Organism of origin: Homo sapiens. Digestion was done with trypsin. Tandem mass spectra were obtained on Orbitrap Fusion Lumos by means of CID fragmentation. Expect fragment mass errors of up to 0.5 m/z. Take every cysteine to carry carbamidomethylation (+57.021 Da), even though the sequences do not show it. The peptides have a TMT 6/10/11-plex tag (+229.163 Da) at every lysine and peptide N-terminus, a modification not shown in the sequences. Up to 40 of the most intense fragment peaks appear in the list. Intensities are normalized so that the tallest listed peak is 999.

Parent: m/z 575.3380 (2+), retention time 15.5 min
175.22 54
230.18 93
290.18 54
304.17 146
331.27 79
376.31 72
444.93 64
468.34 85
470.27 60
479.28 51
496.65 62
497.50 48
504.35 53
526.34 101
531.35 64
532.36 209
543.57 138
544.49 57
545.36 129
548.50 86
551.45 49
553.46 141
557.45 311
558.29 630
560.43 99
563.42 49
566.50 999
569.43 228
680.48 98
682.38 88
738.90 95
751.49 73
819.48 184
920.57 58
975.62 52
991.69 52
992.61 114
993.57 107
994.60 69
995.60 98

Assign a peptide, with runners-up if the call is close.
THLVAHSR - 99%

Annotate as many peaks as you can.
- 175.22: y1 +R
- 470.27: y4 +AHS
- 569.43: y5 +V
- 682.38: y6 +L
- 819.48: y7 +H
- 331.27: b1 +T
- 468.34: b2 +H
- 680.48: b4 +LV
- 751.49: b5 +A
- 376.31: b5^2
- 444.93: b6^2 +H
- 975.62: b7 +S
- 551.45: y5-H2O
- 563.42: b3-H2O
- 553.46: a3
- 566.50: p-H2O^2

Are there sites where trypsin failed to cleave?
No.